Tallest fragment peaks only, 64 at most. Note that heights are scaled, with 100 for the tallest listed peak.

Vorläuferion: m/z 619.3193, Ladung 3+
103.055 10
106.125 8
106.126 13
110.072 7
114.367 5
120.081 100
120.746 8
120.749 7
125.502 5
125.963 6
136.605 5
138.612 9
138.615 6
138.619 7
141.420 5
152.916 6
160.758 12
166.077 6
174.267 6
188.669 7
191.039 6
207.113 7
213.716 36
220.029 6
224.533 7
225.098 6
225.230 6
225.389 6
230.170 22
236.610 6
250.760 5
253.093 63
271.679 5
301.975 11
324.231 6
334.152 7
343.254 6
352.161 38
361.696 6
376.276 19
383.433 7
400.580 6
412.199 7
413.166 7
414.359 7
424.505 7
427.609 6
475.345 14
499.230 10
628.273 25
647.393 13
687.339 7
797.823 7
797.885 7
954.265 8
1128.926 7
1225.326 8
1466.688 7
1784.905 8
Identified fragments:
imm F: 120.081
b2: 253.093
b3: 352.161
b5: 628.273
cleaved tag: 230.170
y1: 376.276
y2: 475.345
y4: 647.393
b4: 499.230
b3-H2O: 334.152
imm H: 110.072
a2: 225.098
Putative peptide: DHVFEIFSSFGDVK(+229.16) (0.99)
Modifications: a TMT 6/10/11-plex tag on K14
Elemental formula: C84[13C]4H127N18[15N]O25
Calculated monoisotopic mass: 1854.9355 Da
Mass error: +0.3 ppm
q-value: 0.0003
Protein: LD23870p (RnpS1, Q9VHC0)
Position in protein: 233-246
Taxon: Drosophila melanogaster
Observed mass: 1854.936 Da

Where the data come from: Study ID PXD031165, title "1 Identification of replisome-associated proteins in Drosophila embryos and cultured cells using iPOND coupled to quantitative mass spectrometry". The sample is from Drosophila melanogaster. Sample conditions: material: whole embryos; time: 3-5 h after egg laying (post-MZT); extract: iPOND streptavidin pull-down of EdU-labelled nascent chromatin; multiplexed conditions: EdU pulse and thymidine chase replicates. The proteins had been digested by trypsin. Peptide fragmentation: HCD.